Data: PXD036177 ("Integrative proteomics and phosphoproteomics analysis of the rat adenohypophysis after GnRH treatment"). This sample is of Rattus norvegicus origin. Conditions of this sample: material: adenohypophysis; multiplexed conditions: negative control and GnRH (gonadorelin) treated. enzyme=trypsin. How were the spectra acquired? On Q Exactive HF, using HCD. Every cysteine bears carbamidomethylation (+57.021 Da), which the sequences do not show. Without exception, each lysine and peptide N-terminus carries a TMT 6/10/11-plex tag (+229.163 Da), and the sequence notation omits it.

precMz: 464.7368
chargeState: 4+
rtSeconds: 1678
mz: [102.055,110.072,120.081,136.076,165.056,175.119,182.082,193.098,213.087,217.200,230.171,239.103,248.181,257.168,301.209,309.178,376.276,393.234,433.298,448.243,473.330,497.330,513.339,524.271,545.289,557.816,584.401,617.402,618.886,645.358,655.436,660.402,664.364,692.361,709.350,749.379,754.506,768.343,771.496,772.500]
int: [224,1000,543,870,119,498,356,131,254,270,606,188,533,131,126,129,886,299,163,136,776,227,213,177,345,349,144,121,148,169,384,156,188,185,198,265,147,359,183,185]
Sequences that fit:
- YMEDYHQFHK, 99%
Mods: only the fixed ones | Formula: C80[13C]8H124N18[15N]2O22S | Theoretical neutral mass: 1854.9129 Da | Matched intensity: 45% | Bonds covered: 7 of 9 | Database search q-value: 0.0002 | Protein: Periplakin (Ppl, A6K4P2) | Location: 316-325 | Taxon: Rattus norvegicus | Measured neutral mass: 1854.918 Da
Labelled peaks:
376.276	y1 +K
513.339	y2 +H
257.168	y2^2+
660.402	y3 +F
309.178	y5^3+ +HQ
393.234	b1 +Y
524.271	b2 +M
768.343	b4 +ED
102.055	E immonium
110.072	H immonium
120.081	F immonium
136.076	Y immonium
230.171	whole tag